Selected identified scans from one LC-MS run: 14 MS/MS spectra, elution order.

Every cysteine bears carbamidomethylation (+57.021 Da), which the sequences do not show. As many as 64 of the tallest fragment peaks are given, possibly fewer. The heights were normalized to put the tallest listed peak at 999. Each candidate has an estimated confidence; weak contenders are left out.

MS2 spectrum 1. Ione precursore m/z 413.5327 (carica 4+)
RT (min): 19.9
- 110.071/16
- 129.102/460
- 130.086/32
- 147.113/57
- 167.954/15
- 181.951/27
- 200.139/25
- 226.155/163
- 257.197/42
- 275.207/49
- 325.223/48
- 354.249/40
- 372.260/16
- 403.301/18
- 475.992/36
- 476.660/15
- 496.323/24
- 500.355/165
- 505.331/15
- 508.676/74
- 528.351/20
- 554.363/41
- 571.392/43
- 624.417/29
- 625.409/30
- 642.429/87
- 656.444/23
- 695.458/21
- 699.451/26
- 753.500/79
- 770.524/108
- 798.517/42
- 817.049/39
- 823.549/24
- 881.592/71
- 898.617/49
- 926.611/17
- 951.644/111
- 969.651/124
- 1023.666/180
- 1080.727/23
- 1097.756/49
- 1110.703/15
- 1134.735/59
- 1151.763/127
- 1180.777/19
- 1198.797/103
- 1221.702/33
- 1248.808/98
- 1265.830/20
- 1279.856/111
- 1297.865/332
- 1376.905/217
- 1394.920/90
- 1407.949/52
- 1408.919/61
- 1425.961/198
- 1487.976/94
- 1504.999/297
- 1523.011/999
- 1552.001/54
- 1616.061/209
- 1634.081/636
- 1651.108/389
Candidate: KPKVTKAKKAAPKKK - high
Precursor neutral mass: 1650.102 Da
Interpreted peaks: 129.102 = y1-H2O, 130.086 = y1-NH3, 147.113 = y1, 200.139 = int(KA), 226.155 = b2, 257.197 = y2-H2O, 275.207 = y2, 325.223 = y12^4+, 354.249 = b3, 403.301 = y3, 475.992 = y13^3+, 500.355 = y4, 554.363 = b5, 571.392 = y5, 642.429 = y6, 753.500 = b7, 770.524 = y7, 881.592 = b8, 898.617 = y8, 969.651 = y9, 1080.727 = b10, 1097.756 = y10, 1134.735 = b11-NH3, 1151.763 = b11, 1180.777 = y11-H2O, 1198.797 = y11, 1248.808 = b12, 1279.856 = y12-H2O, 1297.865 = y12, 1376.905 = b13, 1407.949 = y13-H2O, 1425.961 = y13, 1487.976 = b14-NH3, 1504.999 = b14, 1523.011 = y14, 1651.108 = precursor

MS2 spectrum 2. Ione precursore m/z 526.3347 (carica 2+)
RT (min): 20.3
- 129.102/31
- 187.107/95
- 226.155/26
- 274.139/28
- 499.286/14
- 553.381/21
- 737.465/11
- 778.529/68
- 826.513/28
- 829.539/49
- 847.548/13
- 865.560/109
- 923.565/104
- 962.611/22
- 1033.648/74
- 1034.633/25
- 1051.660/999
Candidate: KPKKAPKSPA - high
Precursor neutral mass: 1050.655 Da
Interpreted peaks: 187.107 = y2, 226.155 = b2, 274.139 = y3, 499.286 = y5, 553.381 = b5, 778.529 = b7, 826.513 = y8, 847.548 = b8-H2O, 865.560 = b8, 923.565 = y9, 962.611 = b9, 1051.660 = precursor

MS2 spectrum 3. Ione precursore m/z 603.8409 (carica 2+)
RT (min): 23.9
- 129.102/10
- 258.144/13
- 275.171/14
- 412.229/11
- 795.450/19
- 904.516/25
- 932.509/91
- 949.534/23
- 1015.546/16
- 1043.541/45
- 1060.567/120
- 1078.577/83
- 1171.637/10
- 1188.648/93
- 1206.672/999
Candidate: RIYSKFHQK - fairly high
Precursor neutral mass: 1205.667 Da
Interpreted peaks: 129.102 = y1-H2O, 258.144 = y2-NH3, 275.171 = y2, 412.229 = y3, 795.450 = b6, 904.516 = a7, 932.509 = b7, 1043.541 = b8-NH3, 1060.567 = b8, 1206.672 = precursor

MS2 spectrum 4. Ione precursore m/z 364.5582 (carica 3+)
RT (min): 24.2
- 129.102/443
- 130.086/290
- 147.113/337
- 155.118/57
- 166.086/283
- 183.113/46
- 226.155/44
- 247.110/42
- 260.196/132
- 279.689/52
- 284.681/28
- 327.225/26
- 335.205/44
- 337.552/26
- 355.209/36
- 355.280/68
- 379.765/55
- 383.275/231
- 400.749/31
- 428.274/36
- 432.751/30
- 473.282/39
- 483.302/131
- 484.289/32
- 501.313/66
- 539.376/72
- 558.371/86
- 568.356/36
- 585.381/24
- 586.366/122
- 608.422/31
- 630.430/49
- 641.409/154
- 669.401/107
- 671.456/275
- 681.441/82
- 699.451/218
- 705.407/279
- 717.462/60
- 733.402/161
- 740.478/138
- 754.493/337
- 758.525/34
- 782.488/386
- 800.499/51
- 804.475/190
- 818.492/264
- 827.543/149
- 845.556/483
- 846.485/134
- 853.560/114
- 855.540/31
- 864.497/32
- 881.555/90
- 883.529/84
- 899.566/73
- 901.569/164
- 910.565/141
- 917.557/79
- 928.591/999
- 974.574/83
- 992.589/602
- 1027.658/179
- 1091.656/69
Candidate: VM[Oxidation]SKRTILK - high
Precursor neutral mass: 1090.653 Da
Interpreted peaks: 129.102 = y1-H2O, 130.086 = y1-NH3, 147.113 = y1, 183.113 = b2-CH4SO, 247.110 = b2, 260.196 = y2, 379.765 = y6^2+, 473.282 = b8^2+, 630.430 = y5, 758.525 = y6, 827.543 = y7-H2O, 845.556 = y7, 881.555 = b8-CH4SO, 928.591 = y8-CH4SO, 974.574 = y8-H2O, 992.589 = y8, 1091.656 = precursor

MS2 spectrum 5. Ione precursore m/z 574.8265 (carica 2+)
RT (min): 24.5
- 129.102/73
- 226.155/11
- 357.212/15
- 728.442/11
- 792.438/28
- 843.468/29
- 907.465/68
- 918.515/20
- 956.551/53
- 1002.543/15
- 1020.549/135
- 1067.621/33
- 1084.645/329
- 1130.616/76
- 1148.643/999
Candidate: KLDQTIM[Oxidation]RK - fairly high
Precursor neutral mass: 1147.638 Da
Interpreted peaks: 129.102 = y1-H2O, 357.212 = b3, 728.442 = y6-CH4SO, 792.438 = y6, 843.468 = y7-CH4SO, 907.465 = y7, 956.551 = y8-CH4SO, 1002.543 = b8, 1020.549 = y8, 1148.643 = precursor

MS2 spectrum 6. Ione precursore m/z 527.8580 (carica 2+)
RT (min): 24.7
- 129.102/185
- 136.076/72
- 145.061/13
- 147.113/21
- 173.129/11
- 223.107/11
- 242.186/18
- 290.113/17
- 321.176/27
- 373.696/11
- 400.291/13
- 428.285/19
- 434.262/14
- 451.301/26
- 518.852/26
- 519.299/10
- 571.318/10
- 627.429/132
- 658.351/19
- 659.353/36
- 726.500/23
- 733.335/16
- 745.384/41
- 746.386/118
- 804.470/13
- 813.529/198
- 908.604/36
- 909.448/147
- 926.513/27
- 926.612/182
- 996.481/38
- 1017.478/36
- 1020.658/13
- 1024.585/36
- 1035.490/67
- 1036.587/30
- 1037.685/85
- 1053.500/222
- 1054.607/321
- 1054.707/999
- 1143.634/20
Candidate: KLSVPVRKK - high
Precursor neutral mass: 1053.701 Da
Interpreted peaks: 129.102 = y1-H2O, 147.113 = y1, 242.186 = b2, 400.291 = a4, 428.285 = b4, 518.852 = precursor-H2O^2+, 627.429 = y5, 726.500 = y6, 813.529 = y7, 908.604 = b8, 926.612 = y8, 1054.707 = precursor
Looks chimeric with: GSYSSHISSK, 2+, precursor 526.75. Ions: 145.061 = b2, 321.176 = y3, 434.262 = y4, 571.318 = y5, 658.351 = y6, 745.384 = y7

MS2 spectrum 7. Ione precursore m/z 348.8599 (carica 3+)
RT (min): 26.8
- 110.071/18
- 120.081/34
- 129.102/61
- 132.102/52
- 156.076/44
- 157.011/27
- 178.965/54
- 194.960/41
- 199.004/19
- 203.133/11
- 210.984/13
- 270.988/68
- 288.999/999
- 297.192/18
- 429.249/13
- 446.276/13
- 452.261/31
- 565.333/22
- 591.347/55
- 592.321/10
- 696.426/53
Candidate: KLFGM[Oxidation]PAKH - fairly high
Precursor neutral mass: 1043.558 Da
Interpreted peaks: 110.071 = imm H, 120.081 = imm F, 156.076 = y1, 429.249 = b4-NH3, 446.276 = b4, 452.261 = y4, 592.321 = y6-CH4SO

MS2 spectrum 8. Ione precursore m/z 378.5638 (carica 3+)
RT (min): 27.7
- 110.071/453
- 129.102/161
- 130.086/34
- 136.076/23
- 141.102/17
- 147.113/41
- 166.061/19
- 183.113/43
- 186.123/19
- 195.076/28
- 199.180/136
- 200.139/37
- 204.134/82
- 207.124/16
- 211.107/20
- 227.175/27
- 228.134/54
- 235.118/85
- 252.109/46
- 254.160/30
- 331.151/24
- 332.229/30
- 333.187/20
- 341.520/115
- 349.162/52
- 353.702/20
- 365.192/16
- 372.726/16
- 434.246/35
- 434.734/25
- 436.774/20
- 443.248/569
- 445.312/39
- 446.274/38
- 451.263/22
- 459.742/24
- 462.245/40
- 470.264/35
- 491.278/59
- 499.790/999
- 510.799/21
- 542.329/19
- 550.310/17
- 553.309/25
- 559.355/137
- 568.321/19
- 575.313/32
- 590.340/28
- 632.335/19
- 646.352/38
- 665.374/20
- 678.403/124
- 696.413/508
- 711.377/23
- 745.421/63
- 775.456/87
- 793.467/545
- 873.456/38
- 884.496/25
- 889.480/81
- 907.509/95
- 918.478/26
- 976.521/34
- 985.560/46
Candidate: IINPHNLKGK - high
Precursor neutral mass: 1132.670 Da
Interpreted peaks: 110.071 = imm H, 129.102 = y1-H2O, 130.086 = y1-NH3, 147.113 = y1, 186.123 = y2-H2O, 199.180 = a2, 204.134 = y2, 227.175 = b2, 332.229 = y3, 349.162 = int(NPH), 365.192 = int(HNL), 445.312 = y4, 462.245 = int(INPH), 510.799 = y9^2+, 542.329 = y5-NH3, 559.355 = y5, 590.340 = int(PHNLK), 696.413 = y6, 793.467 = y7, 907.509 = y8

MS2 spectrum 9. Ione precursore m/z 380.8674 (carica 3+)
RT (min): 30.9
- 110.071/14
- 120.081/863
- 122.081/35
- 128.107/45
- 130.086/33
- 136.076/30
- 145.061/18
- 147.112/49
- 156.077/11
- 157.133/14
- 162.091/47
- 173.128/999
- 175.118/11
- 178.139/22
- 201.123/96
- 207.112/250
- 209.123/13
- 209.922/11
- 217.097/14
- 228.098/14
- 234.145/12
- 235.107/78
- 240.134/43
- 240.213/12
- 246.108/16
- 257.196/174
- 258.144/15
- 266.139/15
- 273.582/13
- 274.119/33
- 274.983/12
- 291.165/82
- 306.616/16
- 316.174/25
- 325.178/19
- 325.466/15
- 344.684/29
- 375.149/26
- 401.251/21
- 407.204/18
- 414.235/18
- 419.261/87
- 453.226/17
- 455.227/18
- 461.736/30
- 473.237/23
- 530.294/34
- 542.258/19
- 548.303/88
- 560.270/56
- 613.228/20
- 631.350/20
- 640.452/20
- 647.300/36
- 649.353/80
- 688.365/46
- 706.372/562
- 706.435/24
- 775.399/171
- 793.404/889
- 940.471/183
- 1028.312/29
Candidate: SIFSGTEKGSK - high
Precursor neutral mass: 1139.580 Da
Interpreted peaks: 120.081 = imm F, 130.086 = y1-NH3, 145.061 = int(SG), 147.112 = y1, 173.128 = a2, 201.123 = b2, 207.112 = int(FS-CO), 217.097 = int(FS-H2O), 228.098 = int(SGT-H2O), 234.145 = y2, 235.107 = int(FS), 240.134 = int(EK-H2O), 246.108 = int(SGT), 258.144 = int(EK), 266.139 = y5-NH3^2+, 291.165 = y3, 316.174 = y6-H2O^2+, 325.178 = y6^2+, 344.684 = y7-H2O^2+, 375.149 = int(SGTE), 401.251 = y4-H2O, 419.261 = y4, 461.736 = y9-H2O^2+, 530.294 = y5-H2O, 548.303 = y5, 649.353 = y6, 688.365 = y7-H2O, 706.372 = y7, 775.399 = y8-H2O, 793.404 = y8, 940.471 = y9

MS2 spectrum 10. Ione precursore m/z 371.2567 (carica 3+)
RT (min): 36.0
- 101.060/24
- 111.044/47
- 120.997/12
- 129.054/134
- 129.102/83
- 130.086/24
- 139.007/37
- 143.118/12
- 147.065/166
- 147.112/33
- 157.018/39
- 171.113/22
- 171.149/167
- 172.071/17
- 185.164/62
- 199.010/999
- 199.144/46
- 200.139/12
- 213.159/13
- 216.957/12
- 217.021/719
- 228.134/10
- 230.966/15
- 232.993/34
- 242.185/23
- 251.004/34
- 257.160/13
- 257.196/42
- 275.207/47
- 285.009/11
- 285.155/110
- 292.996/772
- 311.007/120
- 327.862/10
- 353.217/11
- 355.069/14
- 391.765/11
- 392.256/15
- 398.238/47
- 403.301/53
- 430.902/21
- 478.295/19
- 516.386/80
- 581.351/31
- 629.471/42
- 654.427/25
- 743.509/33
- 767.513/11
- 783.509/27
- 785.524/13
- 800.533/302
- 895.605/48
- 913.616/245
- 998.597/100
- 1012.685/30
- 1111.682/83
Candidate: VVLGNIIKKK - high
Precursor neutral mass: 1110.748 Da
Interpreted peaks: 129.102 = y1-H2O, 130.086 = y1-NH3, 147.112 = y1, 171.149 = a2, 199.144 = b2, 257.196 = y2-H2O, 275.207 = y2, 285.155 = int(LGN), 392.256 = y7-NH3^2+, 398.238 = int(LGNI), 403.301 = y3, 516.386 = y4, 629.471 = y5, 743.509 = y6, 783.509 = y7-NH3, 800.533 = y7, 913.616 = y8, 1012.685 = y9

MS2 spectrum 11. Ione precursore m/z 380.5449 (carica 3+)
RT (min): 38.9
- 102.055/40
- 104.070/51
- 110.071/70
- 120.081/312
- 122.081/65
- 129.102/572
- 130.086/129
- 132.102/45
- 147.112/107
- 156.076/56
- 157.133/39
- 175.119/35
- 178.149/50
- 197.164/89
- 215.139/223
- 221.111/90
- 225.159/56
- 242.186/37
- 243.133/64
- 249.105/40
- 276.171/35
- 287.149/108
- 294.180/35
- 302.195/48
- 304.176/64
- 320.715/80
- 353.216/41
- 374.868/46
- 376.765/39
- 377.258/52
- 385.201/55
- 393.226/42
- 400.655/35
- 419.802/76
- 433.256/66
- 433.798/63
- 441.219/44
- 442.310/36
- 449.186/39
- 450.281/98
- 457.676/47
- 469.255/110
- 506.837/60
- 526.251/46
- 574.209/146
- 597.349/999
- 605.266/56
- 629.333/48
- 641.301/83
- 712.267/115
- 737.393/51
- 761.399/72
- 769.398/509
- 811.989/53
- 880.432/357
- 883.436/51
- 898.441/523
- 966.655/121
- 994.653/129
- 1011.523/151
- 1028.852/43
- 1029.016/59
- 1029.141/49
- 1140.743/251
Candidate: KLEGDFRFK - high
Precursor neutral mass: 1138.613 Da
Interpreted peaks: 102.055 = imm E, 120.081 = imm F, 129.102 = y1-H2O, 130.086 = y1-NH3, 147.112 = y1, 215.139 = int(LE-CO), 225.159 = b2-NH3, 242.186 = b2, 243.133 = int(LE), 276.171 = y2-H2O, 294.180 = y2, 304.176 = int(FR), 353.216 = b3-H2O, 374.868 = precursor-NH3^3+, 385.201 = y6^2+, 433.256 = y3-NH3, 450.281 = y3, 526.251 = b5-NH3, 597.349 = y4, 769.398 = y6, 880.432 = y7-H2O, 898.441 = y7, 1011.523 = y8

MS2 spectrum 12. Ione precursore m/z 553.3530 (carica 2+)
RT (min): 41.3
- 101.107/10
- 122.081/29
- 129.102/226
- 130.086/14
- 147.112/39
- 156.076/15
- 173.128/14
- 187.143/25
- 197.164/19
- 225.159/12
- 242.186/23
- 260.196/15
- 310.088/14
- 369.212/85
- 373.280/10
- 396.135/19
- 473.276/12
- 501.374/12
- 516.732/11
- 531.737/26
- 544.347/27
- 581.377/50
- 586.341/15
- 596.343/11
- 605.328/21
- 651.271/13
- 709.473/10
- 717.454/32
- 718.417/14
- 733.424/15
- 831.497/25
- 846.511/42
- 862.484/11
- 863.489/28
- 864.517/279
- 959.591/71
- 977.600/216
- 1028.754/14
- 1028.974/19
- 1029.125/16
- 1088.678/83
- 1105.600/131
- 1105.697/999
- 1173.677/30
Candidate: KLFSEKLLK - high
Precursor neutral mass: 1104.691 Da
Interpreted peaks: 101.107 = a1, 129.102 = y1-H2O, 130.086 = y1-NH3, 147.112 = y1, 225.159 = b2-NH3, 242.186 = b2, 260.196 = y2, 373.280 = y3, 501.374 = y4, 544.347 = precursor-H2O^2+, 605.328 = b5, 717.454 = y6, 733.424 = b6, 846.511 = b7, 864.517 = y7, 959.591 = b8, 977.600 = y8, 1105.697 = precursor

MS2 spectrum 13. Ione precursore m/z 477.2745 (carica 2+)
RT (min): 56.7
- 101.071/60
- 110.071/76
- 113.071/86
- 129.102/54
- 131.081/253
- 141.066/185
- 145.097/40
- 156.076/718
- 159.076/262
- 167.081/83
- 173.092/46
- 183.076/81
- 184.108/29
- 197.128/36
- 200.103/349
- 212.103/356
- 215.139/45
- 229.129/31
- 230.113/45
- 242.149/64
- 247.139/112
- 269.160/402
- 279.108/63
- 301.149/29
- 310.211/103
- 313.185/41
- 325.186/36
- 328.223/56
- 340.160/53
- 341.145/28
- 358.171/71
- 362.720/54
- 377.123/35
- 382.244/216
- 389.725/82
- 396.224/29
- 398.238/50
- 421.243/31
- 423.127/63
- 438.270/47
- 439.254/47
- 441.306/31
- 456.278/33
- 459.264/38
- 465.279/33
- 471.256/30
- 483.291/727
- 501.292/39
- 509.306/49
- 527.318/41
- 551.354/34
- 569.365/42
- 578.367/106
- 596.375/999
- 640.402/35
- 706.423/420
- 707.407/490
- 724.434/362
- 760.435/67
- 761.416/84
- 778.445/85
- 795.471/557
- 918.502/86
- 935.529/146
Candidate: GTAQLTLLH - high
Precursor neutral mass: 952.534 Da
Interpreted peaks: 101.071 = imm Q, 110.071 = imm H, 131.081 = a2, 141.066 = b2-H2O, 145.097 = int(TA-CO), 156.076 = y1, 159.076 = b2, 173.092 = int(TA), 197.128 = int(LT-H2O), 200.103 = int(AQ), 212.103 = b3-H2O, 215.139 = int(LT), 230.113 = b3, 242.149 = y4^2+, 269.160 = y2, 301.149 = int(TAQ), 310.211 = int(LTL-H2O), 313.185 = int(AQL), 328.223 = int(LTL), 340.160 = b4-H2O, 341.145 = b4-NH3, 358.171 = b4, 362.720 = y6^2+, 382.244 = y3, 389.725 = y7-NH3^2+, 398.238 = y7^2+, 441.306 = int(LTLL), 456.278 = int(QLTL), 465.279 = y4-H2O, 471.256 = b5, 483.291 = y4, 578.367 = y5-H2O, 596.375 = y5, 706.423 = y6-H2O, 707.407 = y6-NH3, 724.434 = y6, 778.445 = y7-NH3, 795.471 = y7

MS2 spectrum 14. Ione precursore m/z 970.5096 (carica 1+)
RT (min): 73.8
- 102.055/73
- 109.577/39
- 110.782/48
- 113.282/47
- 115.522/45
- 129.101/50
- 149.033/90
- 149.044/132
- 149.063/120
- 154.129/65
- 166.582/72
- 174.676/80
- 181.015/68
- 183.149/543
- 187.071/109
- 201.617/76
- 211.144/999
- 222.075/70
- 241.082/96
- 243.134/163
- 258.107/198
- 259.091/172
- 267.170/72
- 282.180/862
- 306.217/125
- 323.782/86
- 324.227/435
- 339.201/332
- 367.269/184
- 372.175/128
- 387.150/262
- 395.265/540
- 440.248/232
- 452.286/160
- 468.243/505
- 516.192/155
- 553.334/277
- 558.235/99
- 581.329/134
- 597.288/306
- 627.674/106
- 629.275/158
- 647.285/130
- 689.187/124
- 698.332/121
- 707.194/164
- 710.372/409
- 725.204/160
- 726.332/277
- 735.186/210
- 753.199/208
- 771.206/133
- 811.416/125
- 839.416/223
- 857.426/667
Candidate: LPLAGEEEL - high
Precursor neutral mass: 969.502 Da
Interpreted peaks: 102.055 = imm E, 183.149 = a2, 211.144 = b2, 243.134 = y2-H2O, 258.107 = int(AGE), 282.180 = int(PLA), 324.227 = b3, 339.201 = int(PLAG), 367.269 = a4, 372.175 = y3-H2O, 387.150 = int(AGEE), 395.265 = b4, 452.286 = b5, 468.243 = int(PLAGE), 553.334 = a6, 558.235 = y5-H2O, 581.329 = b6, 597.288 = int(PLAGEE), 629.275 = y6-H2O, 647.285 = y6, 710.372 = b7, 811.416 = a8, 839.416 = b8, 857.426 = y8

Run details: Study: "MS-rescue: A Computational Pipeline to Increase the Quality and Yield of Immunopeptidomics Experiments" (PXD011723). Sample: Homo sapiens. No digest: the peptides were measured without adding a protease. Tandem mass spectra were obtained on Orbitrap Fusion Lumos.